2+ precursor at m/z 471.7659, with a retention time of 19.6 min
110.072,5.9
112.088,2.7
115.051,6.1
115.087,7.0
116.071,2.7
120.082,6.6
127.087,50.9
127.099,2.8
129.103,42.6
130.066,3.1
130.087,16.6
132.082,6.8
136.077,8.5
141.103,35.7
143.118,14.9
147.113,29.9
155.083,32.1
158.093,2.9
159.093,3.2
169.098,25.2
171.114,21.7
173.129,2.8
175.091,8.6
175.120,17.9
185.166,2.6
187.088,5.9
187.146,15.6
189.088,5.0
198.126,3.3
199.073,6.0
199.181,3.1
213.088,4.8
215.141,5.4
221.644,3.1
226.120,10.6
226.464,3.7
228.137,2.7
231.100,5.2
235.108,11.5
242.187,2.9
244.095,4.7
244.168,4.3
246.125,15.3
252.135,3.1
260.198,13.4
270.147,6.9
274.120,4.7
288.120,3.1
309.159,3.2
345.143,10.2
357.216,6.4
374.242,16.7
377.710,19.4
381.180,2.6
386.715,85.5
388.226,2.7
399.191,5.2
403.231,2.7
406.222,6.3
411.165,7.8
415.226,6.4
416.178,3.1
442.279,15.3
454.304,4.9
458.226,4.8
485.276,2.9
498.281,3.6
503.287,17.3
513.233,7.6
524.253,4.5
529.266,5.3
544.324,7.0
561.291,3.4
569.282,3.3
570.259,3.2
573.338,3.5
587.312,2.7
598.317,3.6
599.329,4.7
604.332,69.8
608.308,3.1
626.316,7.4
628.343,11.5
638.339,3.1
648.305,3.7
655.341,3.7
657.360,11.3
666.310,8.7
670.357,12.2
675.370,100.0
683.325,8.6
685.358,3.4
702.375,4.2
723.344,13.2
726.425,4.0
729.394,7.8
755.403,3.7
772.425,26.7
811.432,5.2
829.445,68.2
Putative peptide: IGPATENLK (secure)
PTMs: none
Calculated monoisotopic mass: 941.5182 Da
Error: -1.0 ppm
Intensity explained: 71%
Backbone bonds with an ion: 8 of 8
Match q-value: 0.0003
Precursor neutral mass: 941.517 Da
Stretches of unproven order: none
Labelled peaks: 675.37 [y6]; 386.72 [y7^2]; 604.33 [y5]; 829.45 [y8]; 127.09 [int(GP-CO)]; 129.10 [y1-H2O]; 141.10 [int(PA-CO)]; 155.08 [int(GP)]; 147.11 [y1]; 772.43 [y7]; 169.10 [int(PA)]; 171.11 [b2]; 377.71 [y7-H2O^2]; 503.29 [y4]; 374.24 [y3]; 130.09 [y1-NH3]; 143.12 [a2]; 260.20 [y2]; 657.36 [y6-H2O]; 226.12 [int(GPA)]; 345.14 [int(TEN)]; 666.31 [b7-NH3]; 513.23 [int(PATEN)]; 626.32 [int(PATENL)]; 270.15 [int(PAT)]; 415.23 [y8^2]; 357.22 [y3-NH3]; 406.22 [y8-H2O^2]; 231.10 [int(TE)]; 811.43 [y8-H2O]; 399.19 [int(PATE)]; 458.23 [int(TENL)]; 213.09 [int(TE-H2O)]; 244.10 [int(EN)]; 755.40 [y7-NH3]; 252.14 [int(PAT-H2O)]; 416.18 [int(ATEN)]; 242.19 [y2-H2O]; 485.28 [y4-H2O]; 587.31 [y5-NH3]; 228.14 [int(NL)]

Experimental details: Enzyme used for proteolysis: trypsin. These are HCD spectra.